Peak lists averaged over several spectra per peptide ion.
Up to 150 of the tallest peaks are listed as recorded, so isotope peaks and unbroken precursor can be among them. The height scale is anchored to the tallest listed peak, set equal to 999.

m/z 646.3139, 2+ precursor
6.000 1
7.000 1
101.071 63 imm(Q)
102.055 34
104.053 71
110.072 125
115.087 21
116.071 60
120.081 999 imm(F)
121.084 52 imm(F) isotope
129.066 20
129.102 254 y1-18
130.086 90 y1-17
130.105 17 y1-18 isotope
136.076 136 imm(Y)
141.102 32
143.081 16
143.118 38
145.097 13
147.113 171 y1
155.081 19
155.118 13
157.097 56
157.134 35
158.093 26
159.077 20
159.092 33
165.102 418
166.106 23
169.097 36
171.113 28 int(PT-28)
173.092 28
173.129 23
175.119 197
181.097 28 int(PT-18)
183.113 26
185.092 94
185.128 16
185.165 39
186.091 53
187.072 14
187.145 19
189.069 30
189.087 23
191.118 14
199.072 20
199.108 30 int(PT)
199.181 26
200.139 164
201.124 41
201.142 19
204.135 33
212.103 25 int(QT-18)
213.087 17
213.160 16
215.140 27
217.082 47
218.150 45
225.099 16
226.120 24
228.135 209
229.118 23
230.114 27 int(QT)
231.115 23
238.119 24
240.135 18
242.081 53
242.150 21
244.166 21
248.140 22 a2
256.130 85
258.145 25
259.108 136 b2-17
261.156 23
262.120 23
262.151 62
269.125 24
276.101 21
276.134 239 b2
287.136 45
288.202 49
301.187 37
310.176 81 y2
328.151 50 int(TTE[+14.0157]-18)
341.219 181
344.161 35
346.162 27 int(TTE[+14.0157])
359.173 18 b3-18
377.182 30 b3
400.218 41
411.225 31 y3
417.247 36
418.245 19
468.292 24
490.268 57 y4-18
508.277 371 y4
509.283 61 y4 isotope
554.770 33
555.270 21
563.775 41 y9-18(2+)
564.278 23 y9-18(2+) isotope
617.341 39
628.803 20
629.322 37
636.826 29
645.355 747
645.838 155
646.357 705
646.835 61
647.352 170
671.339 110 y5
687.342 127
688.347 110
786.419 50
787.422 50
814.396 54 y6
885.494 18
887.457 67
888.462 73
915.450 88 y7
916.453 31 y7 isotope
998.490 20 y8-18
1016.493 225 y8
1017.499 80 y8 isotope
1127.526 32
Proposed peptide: FQTTE[+14.0157]YPTYK 99%
Molecular formula: C61H86N12O19
Calculated mass: 1290.6132 Da
Intensity explained: 39%
Protein: Outer membrane protein X (ompX, P0A917)
Order not shown by the fragments: F1-Q2

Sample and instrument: Organism of origin: Escherichia coli. Fragmentation = HCD.